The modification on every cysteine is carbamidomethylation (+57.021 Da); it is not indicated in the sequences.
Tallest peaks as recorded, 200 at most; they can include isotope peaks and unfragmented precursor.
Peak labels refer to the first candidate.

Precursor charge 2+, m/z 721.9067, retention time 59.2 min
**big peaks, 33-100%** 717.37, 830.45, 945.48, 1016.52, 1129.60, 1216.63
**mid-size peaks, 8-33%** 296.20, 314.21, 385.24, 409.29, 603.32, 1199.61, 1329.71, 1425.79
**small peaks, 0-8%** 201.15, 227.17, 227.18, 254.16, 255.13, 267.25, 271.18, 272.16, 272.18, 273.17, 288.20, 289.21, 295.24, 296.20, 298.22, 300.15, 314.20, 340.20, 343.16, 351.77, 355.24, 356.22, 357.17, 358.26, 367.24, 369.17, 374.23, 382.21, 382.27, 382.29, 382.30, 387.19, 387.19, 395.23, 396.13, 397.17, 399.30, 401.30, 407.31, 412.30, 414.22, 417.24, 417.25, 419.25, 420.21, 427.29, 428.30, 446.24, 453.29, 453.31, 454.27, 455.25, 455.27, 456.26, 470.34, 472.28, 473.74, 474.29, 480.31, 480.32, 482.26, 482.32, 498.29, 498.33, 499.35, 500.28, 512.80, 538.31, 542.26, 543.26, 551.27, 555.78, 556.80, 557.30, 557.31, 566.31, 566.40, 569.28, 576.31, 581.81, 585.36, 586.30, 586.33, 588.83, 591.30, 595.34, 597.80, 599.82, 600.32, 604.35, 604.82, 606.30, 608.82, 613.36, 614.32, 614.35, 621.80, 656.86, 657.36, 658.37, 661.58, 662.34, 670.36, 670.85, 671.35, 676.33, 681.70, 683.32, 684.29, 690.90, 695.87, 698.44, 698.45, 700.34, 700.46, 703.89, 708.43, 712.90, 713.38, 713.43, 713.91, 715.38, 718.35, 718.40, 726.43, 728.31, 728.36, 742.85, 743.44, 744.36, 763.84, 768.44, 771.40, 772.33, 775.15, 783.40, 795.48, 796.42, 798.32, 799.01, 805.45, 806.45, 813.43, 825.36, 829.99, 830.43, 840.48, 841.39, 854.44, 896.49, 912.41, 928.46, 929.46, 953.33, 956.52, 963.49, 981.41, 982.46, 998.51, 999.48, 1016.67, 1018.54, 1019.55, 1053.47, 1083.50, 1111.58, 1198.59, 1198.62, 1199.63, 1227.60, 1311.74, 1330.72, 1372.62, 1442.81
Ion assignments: 288.20 [y2 +IR]; 417.25 [y3 +E]; 603.32 [y4 +W]; 717.37 [y5 +N]; 830.45 [y6 +L]; 945.48 [y7 +D]; 1016.52 [y8 +A]; 1129.60 [y9 +L]; 1216.63 [y10 +S]; 608.82 [y10 2+]; 1329.71 [y11 +L]; 227.18 [b2 +IL]; 314.21 [b3 +S]; 427.29 [b4 +L]; 498.33 [b5 +A]; 613.36 [b6 +D]; 726.43 [b7 +L]; 840.48 [b8 +N]; 271.18 [y2-NH3]; 586.30 [y4-NH3]; 700.34 [y5-NH3]; 813.43 [y6-NH3]; 928.46 [y7-NH3]; 998.51 [y8-H2O]; 999.48 [y8-NH3]; 1111.58 [y9-H2O]; 556.80 [y9-NH3 2+]; 1198.62 [y10-H2O]; 1199.61 [y10-NH3]; 599.82 [y10-H2O 2+]; 600.32 [y10-NH3 2+]; 656.86 [y11-NH3 2+]; 296.20 [b3-H2O]; 409.29 [b4-H2O]; 480.32 [b5-H2O]; 595.34 [b6-H2O]; 708.43 [b7-H2O]; 399.30 [a4]; 585.36 [a6]; 712.90 [precursor-H2O 2+]; 1442.81 [precursor]; 272.16 [SLA internal]; 300.15 [LAD internal]; 343.16 [DLN internal]; 385.24 [LSLA internal]; 387.19 [SLAD internal]; 414.22 [LNW internal]; 557.30 [y9-NH3 2+ iso1]; 657.36 [y11-NH3 2+ iso1]; 929.46 [y7-NH3 iso1]; 1199.63 [y10-H2O iso1]; 1330.72 [y11 iso1]
What it could be:
  ILSLADLNWEIR: 0.99
PTMs: none; Formula: C66H107N17O19; Calculated monoisotopic mass: 1441.7929 Da; Error: +4.1 ppm; Share of listed intensity explained: 74%; Cleavages seen: 10 of 11; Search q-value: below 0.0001; Protein match: DUF695 domain-containing protein (D1632_15400, A0A3M7LAE1); Taxon: Chryseobacterium nematophagum; Measured neutral mass: 1441.799 Da

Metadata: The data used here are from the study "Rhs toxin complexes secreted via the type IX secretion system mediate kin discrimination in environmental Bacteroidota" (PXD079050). The sample originates from Chryseobacterium nematophagum. The protein sample was treated with trypsin for digestion. The experiment used timsTOF HT as its mass spectrometer.